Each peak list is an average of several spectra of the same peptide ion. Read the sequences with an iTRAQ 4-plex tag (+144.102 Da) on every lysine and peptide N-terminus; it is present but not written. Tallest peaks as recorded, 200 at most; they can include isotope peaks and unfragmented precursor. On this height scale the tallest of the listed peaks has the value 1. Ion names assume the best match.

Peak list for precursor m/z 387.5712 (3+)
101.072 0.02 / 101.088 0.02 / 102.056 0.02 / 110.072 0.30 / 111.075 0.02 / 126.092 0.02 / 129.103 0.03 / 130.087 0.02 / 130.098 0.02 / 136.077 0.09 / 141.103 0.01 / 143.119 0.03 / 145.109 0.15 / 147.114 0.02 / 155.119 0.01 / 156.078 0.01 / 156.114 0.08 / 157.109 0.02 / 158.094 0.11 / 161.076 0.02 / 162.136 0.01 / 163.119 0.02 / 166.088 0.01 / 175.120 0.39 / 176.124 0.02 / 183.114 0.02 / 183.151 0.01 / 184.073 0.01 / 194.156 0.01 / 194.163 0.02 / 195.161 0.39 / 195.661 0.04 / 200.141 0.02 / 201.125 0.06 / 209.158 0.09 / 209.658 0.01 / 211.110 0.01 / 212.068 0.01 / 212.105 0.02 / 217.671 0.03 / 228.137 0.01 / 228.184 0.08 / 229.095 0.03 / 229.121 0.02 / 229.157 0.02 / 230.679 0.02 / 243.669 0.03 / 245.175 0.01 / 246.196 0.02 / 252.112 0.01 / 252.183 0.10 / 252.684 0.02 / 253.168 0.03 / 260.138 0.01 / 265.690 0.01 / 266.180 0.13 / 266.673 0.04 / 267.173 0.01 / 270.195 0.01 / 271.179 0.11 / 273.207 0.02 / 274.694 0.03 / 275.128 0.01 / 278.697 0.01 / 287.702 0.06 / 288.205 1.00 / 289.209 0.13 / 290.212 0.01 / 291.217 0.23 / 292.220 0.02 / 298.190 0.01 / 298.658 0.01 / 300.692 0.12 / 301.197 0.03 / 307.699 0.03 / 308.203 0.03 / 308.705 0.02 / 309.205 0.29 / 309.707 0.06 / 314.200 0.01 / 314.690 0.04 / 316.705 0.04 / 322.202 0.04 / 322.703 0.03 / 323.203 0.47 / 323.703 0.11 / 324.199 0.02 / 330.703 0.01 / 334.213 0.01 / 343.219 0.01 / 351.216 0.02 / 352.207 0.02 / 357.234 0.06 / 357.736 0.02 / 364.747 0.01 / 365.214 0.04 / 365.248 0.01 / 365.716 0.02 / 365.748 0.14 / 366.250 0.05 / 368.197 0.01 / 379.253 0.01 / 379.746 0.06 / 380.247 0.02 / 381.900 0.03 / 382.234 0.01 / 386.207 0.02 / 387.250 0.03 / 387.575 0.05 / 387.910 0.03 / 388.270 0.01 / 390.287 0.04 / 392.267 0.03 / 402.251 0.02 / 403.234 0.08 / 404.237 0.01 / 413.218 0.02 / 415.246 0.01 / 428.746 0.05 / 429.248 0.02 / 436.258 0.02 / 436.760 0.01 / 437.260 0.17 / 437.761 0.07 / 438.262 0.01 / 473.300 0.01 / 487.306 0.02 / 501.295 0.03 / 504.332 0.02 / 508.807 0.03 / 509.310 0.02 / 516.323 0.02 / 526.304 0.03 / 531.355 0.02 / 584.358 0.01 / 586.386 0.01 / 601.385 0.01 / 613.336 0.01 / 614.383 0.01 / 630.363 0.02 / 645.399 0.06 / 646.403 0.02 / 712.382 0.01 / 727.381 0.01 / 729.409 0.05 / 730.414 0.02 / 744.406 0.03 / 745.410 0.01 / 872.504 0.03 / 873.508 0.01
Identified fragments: whole tag (145.109), y1-H2O (157.109), y1-NH3 (158.094), y1 (175.120), y1 M+1 (176.124), internal NI-CO (200.141), internal ID-CO (201.125), b1 2+ (209.158), b1 2+ M+1 (209.658), internal NI (228.137), internal NN (229.095), internal ID (229.121), b2 2+ (266.180), y2-H2O (270.195), y2-NH3 (271.179), y2 (288.205), y2 M+1 (289.209), y2 M+2 (290.212), b3-H2O 2+ (314.200), b3-NH3 2+ (314.690), b3 2+ (323.203), b3 2+ M+1 (323.703), b3 2+ M+2 (324.199), b4 2+ (379.746), b4 2+ M+1 (380.247), prec-NH3 3+ (381.900), prec-NH3 3+ M+1 (382.234), prec 3+ (387.575), prec 3+ M+1 (387.910), y3 (403.234), y3 M+1 (404.237), b5-NH3 2+ (428.746), b5-NH3 2+ M+1 (429.248), b5 2+ (437.260), b5 2+ M+1 (437.761), b5 2+ M+2 (438.262), y4 (516.323), b2 (531.355), y5-NH3 (613.336), y5 (630.363), b3 (645.399), b3 M+1 (646.403), y6-NH3 (727.381), y6 (744.406), y6 M+1 (745.410)
Candidate peptides:
1. KNNIDLR: secure
Formula: C44[13C]6H89N15[15N]2O14
Bond coverage: 6 of 6

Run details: Sample origin: Plasmodium falciparum. Fragmentation: HCD.